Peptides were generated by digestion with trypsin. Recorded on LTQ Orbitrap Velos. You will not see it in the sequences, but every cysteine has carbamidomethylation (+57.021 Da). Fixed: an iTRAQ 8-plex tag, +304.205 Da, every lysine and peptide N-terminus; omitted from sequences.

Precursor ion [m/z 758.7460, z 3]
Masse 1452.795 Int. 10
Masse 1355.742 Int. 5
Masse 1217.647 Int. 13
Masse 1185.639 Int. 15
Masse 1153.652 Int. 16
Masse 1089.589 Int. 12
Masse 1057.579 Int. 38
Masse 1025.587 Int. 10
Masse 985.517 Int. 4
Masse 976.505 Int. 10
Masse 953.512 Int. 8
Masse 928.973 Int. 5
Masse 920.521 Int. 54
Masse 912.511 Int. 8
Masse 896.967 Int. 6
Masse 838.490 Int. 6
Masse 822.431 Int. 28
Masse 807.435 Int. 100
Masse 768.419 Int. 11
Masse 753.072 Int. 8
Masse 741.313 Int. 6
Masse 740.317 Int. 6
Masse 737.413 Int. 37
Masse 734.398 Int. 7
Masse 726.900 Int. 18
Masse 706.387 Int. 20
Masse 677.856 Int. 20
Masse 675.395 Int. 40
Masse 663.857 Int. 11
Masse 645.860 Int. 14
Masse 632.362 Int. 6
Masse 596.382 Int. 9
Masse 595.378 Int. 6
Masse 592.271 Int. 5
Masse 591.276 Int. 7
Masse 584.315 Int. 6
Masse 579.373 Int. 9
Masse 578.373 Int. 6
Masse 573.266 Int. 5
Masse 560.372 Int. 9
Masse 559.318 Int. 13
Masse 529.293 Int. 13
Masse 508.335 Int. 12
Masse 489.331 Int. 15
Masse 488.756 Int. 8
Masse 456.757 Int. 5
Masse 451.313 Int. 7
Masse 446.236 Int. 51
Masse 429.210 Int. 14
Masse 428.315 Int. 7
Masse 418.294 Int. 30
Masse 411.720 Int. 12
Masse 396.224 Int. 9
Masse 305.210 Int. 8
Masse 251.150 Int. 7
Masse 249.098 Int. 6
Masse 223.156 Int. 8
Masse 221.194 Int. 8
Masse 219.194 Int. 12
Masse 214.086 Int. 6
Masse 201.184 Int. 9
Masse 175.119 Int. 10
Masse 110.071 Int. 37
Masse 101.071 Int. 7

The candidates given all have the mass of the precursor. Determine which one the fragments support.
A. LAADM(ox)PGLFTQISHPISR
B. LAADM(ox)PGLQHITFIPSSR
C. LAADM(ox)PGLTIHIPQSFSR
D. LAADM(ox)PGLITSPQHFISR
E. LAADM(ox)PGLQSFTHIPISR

B. Matching b and y ions: 13 for A, 23 for B, 13 for C, 13 for D and 16 for E.

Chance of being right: 99%
Peak annotations: 101.071: immonium Q, 110.071: immonium H, 175.119: y1, 223.156: int. HI-CO, 251.150: int. HI, 305.210: whole tag, 396.224: int. PGLQ, 418.294: b1, 429.210: y4-NH3, 446.236: y4, 489.331: b2, 529.293: y9++, 559.318: y5, 560.372: b3, 584.315: y10-H2O++, 675.395: b4, 677.856: b10++, 706.387: y6, 726.900: y13++, 734.398: b11++, 737.413: precursor-CH4SO+++, 753.072: precursor-NH3+++, 807.435: y7, 822.431: b5, 896.967: y17-CH4SO++, 912.511: b7-CH4SO, 920.521: y8, 928.973: y17++, 976.505: b7, 1025.587: b8-CH4SO, 1057.579: y9, 1089.589: b8, 1153.652: b9-CH4SO, 1185.639: y10, 1217.647: b9, 1355.742: y12, 1452.795: y13